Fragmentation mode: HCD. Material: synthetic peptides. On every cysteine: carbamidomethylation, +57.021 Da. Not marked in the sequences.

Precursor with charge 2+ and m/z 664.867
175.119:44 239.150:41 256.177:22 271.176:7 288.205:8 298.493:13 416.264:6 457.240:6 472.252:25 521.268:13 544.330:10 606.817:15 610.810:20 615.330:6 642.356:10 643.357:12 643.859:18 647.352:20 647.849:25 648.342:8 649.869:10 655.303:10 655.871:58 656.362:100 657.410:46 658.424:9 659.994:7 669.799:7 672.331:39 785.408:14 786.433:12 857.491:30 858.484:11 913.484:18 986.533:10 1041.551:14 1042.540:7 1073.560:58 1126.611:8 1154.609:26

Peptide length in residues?
Residue count: 11.

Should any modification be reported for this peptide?
None.

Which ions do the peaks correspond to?
175.12,y1 +R
288.21,y2 +L
416.26,y3 +Q
544.33,y4 +Q
657.41,y5 +L
786.43,y6 +E
857.49,y7 +A
986.53,y8 +E
1073.56,y9 +S
615.33,y10 2+ +R
256.18,b2 +VR
472.25,b4 +SE
672.33,b6 +AE
785.41,b7 +L
913.48,b8 +Q
457.24,b8 2+
1041.55,b9 +Q
521.27,b9 2+
1154.61,b10 +L
271.18,y2-NH3
606.82,y10-NH3 2+
239.15,b2-NH3
655.30,b6-NH3
655.87,prec-H2O 2+
656.36,prec-NH3 2+

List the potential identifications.
1. VRSEAELQQLR (prob. 0.99)

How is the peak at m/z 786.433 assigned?
The peak at m/z 786.433 comes from y6, that is, the last 6 residues (ELQQLR), charge 1+.

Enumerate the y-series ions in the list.
y1, y2, y3, y4, y5, y6, y7, y8, y9 and y10.

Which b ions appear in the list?
b2, b4, b6, b7, b8, b9 and b10.

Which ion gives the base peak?
m/z 656.362 is labelled prec-NH3 2+, which refers to the whole peptide after loss of ammonia.